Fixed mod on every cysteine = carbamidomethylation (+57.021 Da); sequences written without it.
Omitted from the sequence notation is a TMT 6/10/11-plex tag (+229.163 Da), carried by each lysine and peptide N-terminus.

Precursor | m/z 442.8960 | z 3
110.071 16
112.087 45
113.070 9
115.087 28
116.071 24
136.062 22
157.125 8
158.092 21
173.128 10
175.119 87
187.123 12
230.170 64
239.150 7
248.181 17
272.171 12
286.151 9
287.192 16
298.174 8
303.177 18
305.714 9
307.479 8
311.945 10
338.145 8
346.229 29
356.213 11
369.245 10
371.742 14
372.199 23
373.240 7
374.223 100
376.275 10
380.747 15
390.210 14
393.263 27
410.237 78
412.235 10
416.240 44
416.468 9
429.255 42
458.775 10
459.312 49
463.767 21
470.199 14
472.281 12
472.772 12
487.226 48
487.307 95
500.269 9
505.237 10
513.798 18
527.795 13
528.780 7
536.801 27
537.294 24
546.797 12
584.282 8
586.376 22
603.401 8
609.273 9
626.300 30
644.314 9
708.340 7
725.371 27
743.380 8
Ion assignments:
175.119 → y1
303.177 → y2
287.192 → b1
374.223 → b2
487.307 → b3
586.376 → b4
371.742 → b5^2+
429.255 → b6^2+
158.092 → y1-NH3
286.151 → y2-NH3
372.199 → y3-H3PO4
487.226 → y4-H3PO4
356.213 → b2-H2O
463.767 → b7-H3PO4^2+
527.795 → b8-H3PO4^2+
346.229 → a2
459.312 → a3
410.237 → prec-H3PO4^3+
112.087 → immonium R-NH3
230.170 → cleaved tag
Peptide candidates:
1) GSIVRDS[Phospho]QR - 99%
Modified residues: phosphorylation on S7
Monoisotopic mass: 1325.6656 Da
Bond coverage: 8 of 8
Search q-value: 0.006
Species: Homo sapiens
Measured neutral mass: 1325.666 Da
Residues the ladder does not order: none

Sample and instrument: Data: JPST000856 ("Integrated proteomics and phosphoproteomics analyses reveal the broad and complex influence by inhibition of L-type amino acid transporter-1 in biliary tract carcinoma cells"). Organism: Homo sapiens. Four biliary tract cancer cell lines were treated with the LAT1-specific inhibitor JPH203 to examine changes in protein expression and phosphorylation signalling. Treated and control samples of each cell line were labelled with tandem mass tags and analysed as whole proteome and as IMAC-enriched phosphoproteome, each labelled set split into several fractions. Conditions of this sample: strain: HuCCT1; material: biliary tract cancer cells; extract: IMAC phosphopeptide enrichment. Proteolysis was carried out with trypsin. The instrument was Q Exactive.